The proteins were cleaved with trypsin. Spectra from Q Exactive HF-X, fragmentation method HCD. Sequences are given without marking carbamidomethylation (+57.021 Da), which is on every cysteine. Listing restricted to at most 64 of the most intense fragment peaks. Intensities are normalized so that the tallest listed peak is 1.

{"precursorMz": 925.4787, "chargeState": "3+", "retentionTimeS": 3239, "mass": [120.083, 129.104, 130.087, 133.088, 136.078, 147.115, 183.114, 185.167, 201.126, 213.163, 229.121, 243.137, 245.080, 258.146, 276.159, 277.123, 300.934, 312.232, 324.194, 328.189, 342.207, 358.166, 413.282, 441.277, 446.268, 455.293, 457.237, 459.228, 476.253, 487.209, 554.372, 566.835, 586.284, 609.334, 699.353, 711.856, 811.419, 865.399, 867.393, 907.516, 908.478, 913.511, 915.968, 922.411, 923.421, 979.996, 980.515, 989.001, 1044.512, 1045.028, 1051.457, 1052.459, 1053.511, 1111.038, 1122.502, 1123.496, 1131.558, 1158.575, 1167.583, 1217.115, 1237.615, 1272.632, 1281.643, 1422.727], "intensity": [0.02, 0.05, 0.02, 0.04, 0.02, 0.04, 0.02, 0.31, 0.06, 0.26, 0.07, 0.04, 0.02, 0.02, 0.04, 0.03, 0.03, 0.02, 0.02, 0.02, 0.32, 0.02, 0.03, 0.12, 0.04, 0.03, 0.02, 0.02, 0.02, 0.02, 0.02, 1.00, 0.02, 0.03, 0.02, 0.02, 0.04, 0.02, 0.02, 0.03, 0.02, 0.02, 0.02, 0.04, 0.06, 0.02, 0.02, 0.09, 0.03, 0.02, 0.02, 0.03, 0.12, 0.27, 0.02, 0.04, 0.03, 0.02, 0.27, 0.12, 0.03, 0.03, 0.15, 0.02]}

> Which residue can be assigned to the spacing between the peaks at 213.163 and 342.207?
The two peaks differ by 129.044; this matches glutamate (E), residue mass 129.043.

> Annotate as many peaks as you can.
147.12,y1 +K
276.16,y2 +E
446.27,y4 +GI
609.33,y5 +Y
811.42,y14^2
989.00,y17^2 +EPE
1053.51,y18^2 +E
1111.04,y19^2 +D
1167.58,y20^2 +L
1217.12,y21^2 +V
1281.64,y22^2 +E
213.16,b2 +VI
342.21,b3 +E
441.28,b4 +V
129.10,y1-H2O
130.09,y1-NH3
258.15,y2-H2O
923.42,y8-NH3
915.97,y16-NH3^2
980.00,y17-H2O^2
1044.51,y18-H2O^2
1158.58,y20-H2O^2
1272.63,y22-H2O^2
324.19,b3-H2O
185.17,a2
413.28,a4
183.11,int(TV-H2O)
201.13,int(TV)
229.12,int(EV)
243.14,int(IE)
245.08,int(DE)
328.19,int(VLD)
358.17,int(LDE)
455.29,int(IEVL)
457.24,int(EVLD)
487.21,int(LDEE)
136.08,Y immonium

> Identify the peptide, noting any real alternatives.
1) VIEVLDEEPEVERPTVEAMYGIEK - 0.99

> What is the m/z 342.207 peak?
The peak at m/z 342.207 is assigned to b3, which represents the first 3 residues (VIE), charge 1+.

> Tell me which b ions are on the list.
b2, b3 and b4.

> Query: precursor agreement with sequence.
The deviation from the calculated m/z of 925.4650 is +14.8 ppm.

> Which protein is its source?
Multidrug ABC transporter permease (CKN69_12895, A0A7Z8CXI7, Carnobacterium divergens), residues 322 to 345.